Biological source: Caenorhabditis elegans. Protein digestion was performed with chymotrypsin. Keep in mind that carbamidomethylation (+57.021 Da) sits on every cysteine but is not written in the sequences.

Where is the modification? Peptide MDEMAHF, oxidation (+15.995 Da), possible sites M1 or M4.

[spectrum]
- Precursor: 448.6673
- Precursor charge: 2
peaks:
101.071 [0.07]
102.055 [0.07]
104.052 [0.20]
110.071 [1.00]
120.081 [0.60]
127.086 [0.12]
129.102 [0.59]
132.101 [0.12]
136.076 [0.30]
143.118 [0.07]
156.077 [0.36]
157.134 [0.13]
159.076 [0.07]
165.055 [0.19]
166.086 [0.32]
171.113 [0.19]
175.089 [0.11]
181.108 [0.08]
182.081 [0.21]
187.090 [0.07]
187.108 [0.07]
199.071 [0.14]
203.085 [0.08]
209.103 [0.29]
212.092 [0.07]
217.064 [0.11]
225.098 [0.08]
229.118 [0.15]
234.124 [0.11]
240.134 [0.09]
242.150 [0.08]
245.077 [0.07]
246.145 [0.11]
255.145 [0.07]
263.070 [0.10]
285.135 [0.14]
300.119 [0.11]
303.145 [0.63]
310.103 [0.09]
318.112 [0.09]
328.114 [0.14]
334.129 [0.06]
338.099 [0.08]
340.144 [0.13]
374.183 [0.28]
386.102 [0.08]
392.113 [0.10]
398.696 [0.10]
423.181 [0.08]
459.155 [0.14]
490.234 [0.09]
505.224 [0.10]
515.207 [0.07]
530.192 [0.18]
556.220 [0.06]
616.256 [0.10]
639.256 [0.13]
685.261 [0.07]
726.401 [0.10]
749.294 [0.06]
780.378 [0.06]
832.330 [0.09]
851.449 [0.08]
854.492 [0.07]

Checked against b2 at 263.070, b3 at 392.113 and y4 at 505.224: M1 fits, no fit for M4. Answer: M1 (M(ox)DEMAHF).

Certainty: 0.99
Peak assignments: imm E 102.055, imm M 104.052, imm H 110.071, imm F 120.081, y1 166.086, b2-CH4SO 199.071, b2 263.070, y2-H2O 285.135, y2 303.145, b3-CH4SO 328.114, int. MAH 340.144, y3 374.183, b3 392.113, b4-CH4SO 459.155, y4 505.224, b5-CH4SO 530.192, y5-H2O 616.256, y6 749.294